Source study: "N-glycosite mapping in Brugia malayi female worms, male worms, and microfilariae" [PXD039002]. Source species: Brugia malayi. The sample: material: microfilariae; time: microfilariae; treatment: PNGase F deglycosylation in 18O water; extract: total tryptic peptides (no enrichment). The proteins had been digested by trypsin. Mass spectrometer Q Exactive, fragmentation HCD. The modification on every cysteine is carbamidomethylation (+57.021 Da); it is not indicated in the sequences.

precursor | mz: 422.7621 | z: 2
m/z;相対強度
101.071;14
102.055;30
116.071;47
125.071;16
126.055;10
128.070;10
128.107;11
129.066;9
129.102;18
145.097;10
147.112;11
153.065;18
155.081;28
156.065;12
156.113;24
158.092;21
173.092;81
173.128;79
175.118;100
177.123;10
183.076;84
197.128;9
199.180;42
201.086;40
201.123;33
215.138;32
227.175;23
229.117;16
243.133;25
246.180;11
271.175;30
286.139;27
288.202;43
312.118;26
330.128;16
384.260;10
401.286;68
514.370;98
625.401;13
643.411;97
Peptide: TVDIGLVK (0.85)
Molecular formula: C38H69N9O12
Monoisotopic mass: 843.5066 Da
Mass error: +3.6 ppm
Matched intensity: 12%
Bond coverage: 3 of 7
Measured neutral mass: 843.510 Da
Stretches of unproven order: T1-V2, D3-L6
What each peak is: 129.102: y1-H2O+, 147.112: y1+, 173.128: a2+, 201.123: b2+, 246.180: y2+